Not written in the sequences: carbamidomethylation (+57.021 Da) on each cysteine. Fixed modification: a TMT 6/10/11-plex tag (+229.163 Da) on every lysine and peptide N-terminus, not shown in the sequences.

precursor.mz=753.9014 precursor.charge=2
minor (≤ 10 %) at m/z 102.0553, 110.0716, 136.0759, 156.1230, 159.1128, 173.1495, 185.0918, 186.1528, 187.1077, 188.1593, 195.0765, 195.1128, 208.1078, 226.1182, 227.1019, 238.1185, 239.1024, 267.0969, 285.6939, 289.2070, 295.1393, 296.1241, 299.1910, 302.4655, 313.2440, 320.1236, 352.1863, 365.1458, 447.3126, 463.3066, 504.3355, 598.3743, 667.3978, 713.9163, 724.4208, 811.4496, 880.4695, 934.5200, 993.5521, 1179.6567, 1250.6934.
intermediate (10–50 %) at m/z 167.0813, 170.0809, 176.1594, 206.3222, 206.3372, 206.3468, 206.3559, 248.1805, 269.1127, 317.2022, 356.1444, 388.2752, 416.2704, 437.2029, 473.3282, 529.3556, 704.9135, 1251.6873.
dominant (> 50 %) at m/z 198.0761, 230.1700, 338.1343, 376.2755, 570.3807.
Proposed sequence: SVLS[+79.9663]SGYQK (confidence 95%)
Modified residues: phosphorylation on S4; Elemental formula: C58[13C]8H110N13[15N]2O22P; Cleavages seen: 8 of 8; Protein: Torsin-1A-interacting protein 1 (TOR1AIP1, Q5JTV8); Location: 277-285; Taxon: Homo sapiens
Peak annotations:
376.2755,y1 +K
504.3355,y2 +Q
667.3978,y3 +Y
724.4208,y4 +G
811.4496,y5 +S
317.2022,b1 +S
416.2704,b2 +V
529.3556,b3 +L
880.4695,y6-H3PO4
993.5521,y7-H3PO4
598.3743,b4-H3PO4
289.2070,a1
388.2752,a2
704.9135,precursor-H3PO4^2+
136.0759,imm(Y)
230.1700,cleaved tag

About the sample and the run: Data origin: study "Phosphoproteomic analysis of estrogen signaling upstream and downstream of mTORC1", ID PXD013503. The origin of the sample is Homo sapiens. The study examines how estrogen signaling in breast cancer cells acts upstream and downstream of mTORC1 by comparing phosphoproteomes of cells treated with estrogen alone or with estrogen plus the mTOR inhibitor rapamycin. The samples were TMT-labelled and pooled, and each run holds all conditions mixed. Measured on Q Exactive.